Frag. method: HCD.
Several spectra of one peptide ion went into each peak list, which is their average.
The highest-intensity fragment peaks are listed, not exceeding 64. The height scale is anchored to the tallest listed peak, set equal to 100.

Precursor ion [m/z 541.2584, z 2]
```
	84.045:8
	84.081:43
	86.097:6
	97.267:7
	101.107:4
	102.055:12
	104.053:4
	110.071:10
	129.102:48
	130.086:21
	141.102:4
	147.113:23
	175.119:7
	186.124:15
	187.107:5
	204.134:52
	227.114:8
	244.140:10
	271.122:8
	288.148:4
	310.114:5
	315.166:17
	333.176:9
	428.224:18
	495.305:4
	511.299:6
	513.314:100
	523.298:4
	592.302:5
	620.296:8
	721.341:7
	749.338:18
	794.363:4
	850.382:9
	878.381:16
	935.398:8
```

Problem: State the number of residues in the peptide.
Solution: The peptide has 10 residues.

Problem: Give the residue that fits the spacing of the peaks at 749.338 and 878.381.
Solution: Delta = 129.043; match: glutamate (E) (residue mass 129.043).

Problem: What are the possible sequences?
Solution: MRAGGFEEGK, probability 0.99

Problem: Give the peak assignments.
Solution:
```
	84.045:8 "Imm-E-H2O"
	84.081:43 "Imm-K-NH3"
	86.097:6 "?"
	97.267:7 "?"
	101.107:4 "Imm-K"
	102.055:12 "Imm-E"
	104.053:4 "Imm-M"
	110.071:10 "?"
	129.102:48 "y1-H2O+"
	130.086:21 "y1-NH3+"
	141.102:4 "?"
	147.113:23 "y1+"
	175.119:7 "?"
	186.124:15 "y2-H2O+"
	187.107:5 "y2-NH3+"
	204.134:52 "y2+"
	227.114:8 "?"
	244.140:10 "?"
	271.122:8 "b2-NH3+"
	288.148:4 "b2+"
	310.114:5 "?"
	315.166:17 "y3-H2O+"
	333.176:9 "y3+"
	428.224:18 "?"
	495.305:4 "?"
	511.299:6 "?"
	513.314:100 "?"
	523.298:4 "?"
	592.302:5 "a6+"
	620.296:8 "b6+"
	721.341:7 "a7+"
	749.338:18 "b7+"
	794.363:4 "y8+"
	850.382:9 "a8+"
	878.381:16 "b8+"
	935.398:8 "b9+"
```

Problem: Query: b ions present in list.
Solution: b2, b6, b7, b8 and b9.

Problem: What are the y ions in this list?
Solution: y1, y2, y3 and y8.